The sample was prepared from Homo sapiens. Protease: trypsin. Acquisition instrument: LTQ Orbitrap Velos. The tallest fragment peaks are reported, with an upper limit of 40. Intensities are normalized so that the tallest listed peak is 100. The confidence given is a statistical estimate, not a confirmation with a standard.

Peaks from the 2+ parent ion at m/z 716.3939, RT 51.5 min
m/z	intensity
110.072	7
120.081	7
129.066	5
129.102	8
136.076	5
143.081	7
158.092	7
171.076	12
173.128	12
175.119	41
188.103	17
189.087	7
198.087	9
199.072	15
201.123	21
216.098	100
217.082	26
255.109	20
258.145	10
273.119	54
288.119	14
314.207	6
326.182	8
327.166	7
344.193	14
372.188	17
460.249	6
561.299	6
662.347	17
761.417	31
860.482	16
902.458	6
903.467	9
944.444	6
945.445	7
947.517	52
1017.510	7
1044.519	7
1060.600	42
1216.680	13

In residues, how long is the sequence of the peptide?
Residues: 14.

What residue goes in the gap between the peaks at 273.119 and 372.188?
Between the peaks lies a gap of 99.069, matching valine (V), for which the residue mass is 99.068.

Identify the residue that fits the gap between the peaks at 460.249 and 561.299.
Between the peaks lies a gap of 101.050, matching threonine (T), for which the residue mass is 101.048.

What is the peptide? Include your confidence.
NTGVISVVTTGLDR (99%)

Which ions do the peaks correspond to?
ion	m/z
y1-NH3	158.092
internal-IS-CO	173.128
y1	175.119
a2	188.103
b2-H2O	198.087
b2-NH3	199.072
internal-IS	201.123
b2	216.098
b3-H2O	255.109
internal-TGV	258.145
b3	273.119
a4	344.193
b4	372.188
y4	460.249
y5	561.299
y6	662.347
y7	761.417
y8	860.482
y9	947.517
y10	1060.600
y12	1216.680

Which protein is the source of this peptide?
Cadherin-1 (CDH1, P12830), residues 322 to 335.

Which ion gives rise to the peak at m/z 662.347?
The peak at m/z 662.347 belongs to y6, i.e. the last 6 residues (TTGLDR), charge 1+.

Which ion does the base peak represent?
The ion b2 accounts for m/z 216.098: the first 2 residues (NT), charge 1+.

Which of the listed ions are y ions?
y1, y4, y5, y6, y7, y8, y9, y10 and y12.